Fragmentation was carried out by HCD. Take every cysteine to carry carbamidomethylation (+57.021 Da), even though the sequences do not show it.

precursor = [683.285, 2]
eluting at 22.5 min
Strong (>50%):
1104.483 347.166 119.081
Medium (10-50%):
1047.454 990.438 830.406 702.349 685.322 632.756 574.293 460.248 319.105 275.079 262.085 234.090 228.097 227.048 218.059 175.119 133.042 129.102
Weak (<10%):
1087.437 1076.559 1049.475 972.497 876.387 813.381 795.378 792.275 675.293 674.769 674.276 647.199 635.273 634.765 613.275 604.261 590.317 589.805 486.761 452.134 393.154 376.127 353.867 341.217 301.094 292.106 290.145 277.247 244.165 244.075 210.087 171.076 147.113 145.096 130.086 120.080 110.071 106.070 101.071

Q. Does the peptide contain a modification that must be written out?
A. None.

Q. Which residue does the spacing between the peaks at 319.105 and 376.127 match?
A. Delta = 57.022; match: glycine (G) (residue mass 57.021).

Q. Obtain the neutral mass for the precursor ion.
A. 1364.555 Da, where the mass equals 2 times (m/z − 1.00728).

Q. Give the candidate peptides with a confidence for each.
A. TCGGCQQNIGDR (prob. 99%)

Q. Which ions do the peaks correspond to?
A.
mz,ion
175.119,y1
290.145,y2
347.166,y3
460.248,y4
574.293,y5
702.349,y6
830.406,y7
990.438,y8
1047.454,y9
1104.483,y10
632.756,y11^2
262.085,b2
319.105,b3
376.127,b4
792.275,b7
685.322,y6-NH3
813.381,y7-NH3
244.075,b2-H2O
301.094,b3-H2O
234.090,a2
674.276,precursor-H2O^2
674.769,precursor-NH3^2
218.059,internal-CG
275.079,internal-CGG
101.071,imm(Q)
133.042,imm(C(cam))

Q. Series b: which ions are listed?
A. b2, b3, b4 and b7.

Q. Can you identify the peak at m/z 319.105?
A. m/z 319.105 corresponds to b3, i.e. the first 3 residues (TCG), charge 1+.

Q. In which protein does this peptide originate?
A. Rhombotin-2 (LMO2, P25791), residues 29 to 40.